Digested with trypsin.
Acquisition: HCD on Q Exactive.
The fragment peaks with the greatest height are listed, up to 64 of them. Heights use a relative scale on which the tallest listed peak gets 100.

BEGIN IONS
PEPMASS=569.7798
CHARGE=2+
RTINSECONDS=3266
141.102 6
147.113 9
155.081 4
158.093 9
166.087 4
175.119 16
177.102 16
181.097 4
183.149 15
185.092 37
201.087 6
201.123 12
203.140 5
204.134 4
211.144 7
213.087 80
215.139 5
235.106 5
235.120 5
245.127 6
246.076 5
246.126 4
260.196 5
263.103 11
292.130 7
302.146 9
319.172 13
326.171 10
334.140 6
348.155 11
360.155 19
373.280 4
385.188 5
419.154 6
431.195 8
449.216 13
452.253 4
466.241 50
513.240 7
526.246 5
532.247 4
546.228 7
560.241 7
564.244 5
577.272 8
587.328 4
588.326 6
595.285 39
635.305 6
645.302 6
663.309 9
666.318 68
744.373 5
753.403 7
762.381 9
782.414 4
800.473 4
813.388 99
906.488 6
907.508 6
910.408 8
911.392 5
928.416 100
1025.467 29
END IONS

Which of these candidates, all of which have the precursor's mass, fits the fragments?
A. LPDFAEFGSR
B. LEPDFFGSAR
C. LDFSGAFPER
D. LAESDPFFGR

Selected: A, LPDFAEFGSR. In terms of matched b and y ions, the counts are 11 for A, 3 for B, 3 for C and 3 for D.

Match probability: 99%
Peak identities: 928.416 -> y8; 813.388 -> y7; 213.087 -> PD internal; 666.318 -> y6; 466.241 -> y4; 595.285 -> y5; 185.092 -> PD-CO internal; 1025.467 -> y9; 360.155 -> PDF internal; 175.119 -> y1; 183.149 -> a2; 449.216 -> y4-NH3; 319.172 -> y3; 263.103 -> DF internal; 348.155 -> FAE internal; 326.171 -> b3; 302.146 -> y3-NH3; 158.093 -> y1-NH3; 431.195 -> PDFA internal; 577.272 -> y5-H2O; 910.408 -> y8-H2O; 513.240 -> y9²⁺; 211.144 -> b2; 292.130 -> FGS internal; 334.140 -> DFA internal; 201.087 -> AE internal; 245.127 -> y2-NH3; 911.392 -> y8-NH3; 235.106 -> DF-CO internal